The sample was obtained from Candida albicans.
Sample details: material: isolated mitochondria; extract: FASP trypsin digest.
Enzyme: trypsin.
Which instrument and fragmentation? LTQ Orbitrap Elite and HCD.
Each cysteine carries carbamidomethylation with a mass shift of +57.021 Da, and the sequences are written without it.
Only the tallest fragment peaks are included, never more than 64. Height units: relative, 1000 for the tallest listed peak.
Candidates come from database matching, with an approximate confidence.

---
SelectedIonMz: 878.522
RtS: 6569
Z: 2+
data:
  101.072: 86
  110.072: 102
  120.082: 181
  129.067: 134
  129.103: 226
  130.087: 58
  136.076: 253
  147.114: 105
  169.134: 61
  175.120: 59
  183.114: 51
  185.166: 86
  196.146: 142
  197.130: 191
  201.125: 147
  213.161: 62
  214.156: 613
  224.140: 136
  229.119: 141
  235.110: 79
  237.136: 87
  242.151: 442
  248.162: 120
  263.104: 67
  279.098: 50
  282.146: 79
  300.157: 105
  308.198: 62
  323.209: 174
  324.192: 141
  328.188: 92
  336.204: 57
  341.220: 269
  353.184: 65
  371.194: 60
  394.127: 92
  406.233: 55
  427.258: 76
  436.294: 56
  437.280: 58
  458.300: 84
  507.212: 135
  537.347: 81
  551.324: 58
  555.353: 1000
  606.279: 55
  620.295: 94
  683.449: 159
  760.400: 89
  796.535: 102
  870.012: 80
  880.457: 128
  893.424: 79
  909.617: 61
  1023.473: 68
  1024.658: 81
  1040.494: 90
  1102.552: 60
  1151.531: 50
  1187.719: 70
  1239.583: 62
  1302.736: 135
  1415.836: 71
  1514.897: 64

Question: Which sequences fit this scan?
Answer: QIVIDYDIIKPPITK
Conf.: confident
Not ruled out: n/a

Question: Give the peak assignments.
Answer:
- y1, 147.114
- y2, 248.162
- y4, 458.300
- y5, 555.353
- y6, 683.449
- y7, 796.535
- y8, 909.617
- y10, 1187.719
- y11, 1302.736
- y12, 1415.836
- y13, 1514.897
- b2, 242.151
- b3, 341.220
- y1-H2O, 129.103
- y1-NH3, 130.087
- y5-H2O, 537.347
- b2-H2O, 224.140
- b3-H2O, 323.209
- b3-NH3, 324.192
- b4-H2O, 436.294
- b4-NH3, 437.280
- b5-H2O, 551.324
- a1, 101.072
- a2, 214.156
- p-NH3(2+), 870.012
- int. IV-CO, 185.166
- int. ID-CO, 201.125
- int. IV, 213.161
- int. ID, 229.119
- int. DY, 279.098
- int. PPI, 308.198
- int. VID, 328.188
- int. DYD, 394.127
- int. IDYD, 507.212
- Y immonium, 136.076

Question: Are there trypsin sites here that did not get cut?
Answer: None.

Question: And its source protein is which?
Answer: DUF2470 domain-containing protein (CAALFM_CR05860WA, Q59PT7), residues 49 to 63.